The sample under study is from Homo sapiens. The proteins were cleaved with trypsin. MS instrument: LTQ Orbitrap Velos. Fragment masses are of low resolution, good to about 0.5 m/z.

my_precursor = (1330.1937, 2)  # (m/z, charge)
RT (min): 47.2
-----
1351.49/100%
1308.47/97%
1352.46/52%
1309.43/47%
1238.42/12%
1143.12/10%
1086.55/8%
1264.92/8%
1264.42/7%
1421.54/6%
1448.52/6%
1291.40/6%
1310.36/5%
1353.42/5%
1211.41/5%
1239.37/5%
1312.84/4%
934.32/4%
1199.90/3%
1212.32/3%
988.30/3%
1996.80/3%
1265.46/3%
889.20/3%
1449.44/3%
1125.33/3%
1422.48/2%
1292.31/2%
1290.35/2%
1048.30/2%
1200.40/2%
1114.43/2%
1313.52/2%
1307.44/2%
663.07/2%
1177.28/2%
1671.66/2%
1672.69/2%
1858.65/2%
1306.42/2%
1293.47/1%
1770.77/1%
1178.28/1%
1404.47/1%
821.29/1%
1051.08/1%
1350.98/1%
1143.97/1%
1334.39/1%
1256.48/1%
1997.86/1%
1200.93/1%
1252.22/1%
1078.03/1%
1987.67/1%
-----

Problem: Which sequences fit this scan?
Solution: SGNTFRPEVHLLPPPSEELALNEL
Confidence: near certain, 99%

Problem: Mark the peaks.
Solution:
889.20 b8
988.30 b9
1086.55 b20^2
1125.33 b10
1143.12 b21^2
1199.90 b22^2
1211.41 y11
1212.32 y11 isotope
1238.42 b11
1239.37 b11 isotope
1264.42 b23^2
1290.35 y12-18
1291.40 y12-17
1292.31 y12-17 isotope
1308.47 y12
1309.43 y12 isotope
1351.49 b12
1352.46 b12 isotope
1421.54 y13
1422.48 y13 isotope
1448.52 b13
1449.44 b13 isotope
1996.80 y18
1997.86 y18 isotope